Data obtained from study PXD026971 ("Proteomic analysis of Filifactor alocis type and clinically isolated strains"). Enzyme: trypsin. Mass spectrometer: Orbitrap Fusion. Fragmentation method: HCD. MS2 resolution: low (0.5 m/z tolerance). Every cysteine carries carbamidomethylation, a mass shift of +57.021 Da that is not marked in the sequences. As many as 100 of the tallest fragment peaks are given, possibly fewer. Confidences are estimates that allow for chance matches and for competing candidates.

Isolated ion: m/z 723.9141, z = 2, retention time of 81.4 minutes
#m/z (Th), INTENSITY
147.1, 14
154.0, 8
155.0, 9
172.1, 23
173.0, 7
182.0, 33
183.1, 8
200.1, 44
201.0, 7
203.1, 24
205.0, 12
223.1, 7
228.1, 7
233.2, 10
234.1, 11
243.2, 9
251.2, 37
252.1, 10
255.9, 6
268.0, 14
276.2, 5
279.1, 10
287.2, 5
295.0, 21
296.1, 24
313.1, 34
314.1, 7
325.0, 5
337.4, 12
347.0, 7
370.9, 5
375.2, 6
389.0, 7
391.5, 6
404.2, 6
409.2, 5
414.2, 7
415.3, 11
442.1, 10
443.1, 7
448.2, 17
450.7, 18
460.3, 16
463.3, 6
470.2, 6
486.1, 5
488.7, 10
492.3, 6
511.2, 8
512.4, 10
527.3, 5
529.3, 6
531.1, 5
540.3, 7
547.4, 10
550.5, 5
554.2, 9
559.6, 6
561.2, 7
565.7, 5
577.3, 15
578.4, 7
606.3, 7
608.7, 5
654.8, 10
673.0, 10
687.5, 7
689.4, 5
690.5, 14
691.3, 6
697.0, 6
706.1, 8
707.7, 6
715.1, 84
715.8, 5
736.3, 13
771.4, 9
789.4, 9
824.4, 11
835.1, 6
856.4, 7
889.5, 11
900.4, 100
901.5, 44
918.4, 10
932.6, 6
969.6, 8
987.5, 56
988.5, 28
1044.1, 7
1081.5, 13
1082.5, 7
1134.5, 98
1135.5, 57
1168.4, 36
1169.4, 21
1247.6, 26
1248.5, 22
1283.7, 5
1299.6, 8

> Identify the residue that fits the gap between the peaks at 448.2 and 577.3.
Between the peaks lies a gap of 129.1, matching glutamate (E), for which the residue mass is 129.0.

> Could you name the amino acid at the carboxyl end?
K, lysine.

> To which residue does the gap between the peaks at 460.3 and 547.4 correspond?
The separation is 87.1, consistent with serine (S) at residue mass 87.0.

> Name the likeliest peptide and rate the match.
1. QAIFSPLLETTVK, 99%

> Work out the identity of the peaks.
* 147.1 = y1
* 172.1 = a2
* 182.0 = b2-H2O
* 200.1 = b2
* 228.1 = y2-H2O
* 295.0 = b3-H2O
* 296.1 = b3-NH3
* 313.1 = b3
* 347.0 = y3
* 442.1 = b4-H2O
* 448.2 = y4
* 450.7 = y8^2
* 460.3 = b4
* 529.3 = b5-H2O
* 547.4 = b5
* 577.3 = y5
* 578.4 = y5 isotope
* 690.5 = y6
* 691.3 = y6 isotope
* 715.1 = parent-H2O^2
* 900.4 = y8
* 901.5 = y8 isotope
* 969.6 = y9-H2O
* 987.5 = y9
* 988.5 = y9 isotope
* 1134.5 = y10
* 1135.5 = y10 isotope
* 1247.6 = y11
* 1248.5 = y11 isotope
* 1283.7 = b12-NH3

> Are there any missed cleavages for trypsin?
None present.

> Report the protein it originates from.
Cell division protein FtsZ (ftsZ, D6GRV7), residues 244 to 256.

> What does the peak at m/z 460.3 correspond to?
Ion: b4. m/z: 460.3. Corresponds to the first 4 residues (QAIF), charge 1+.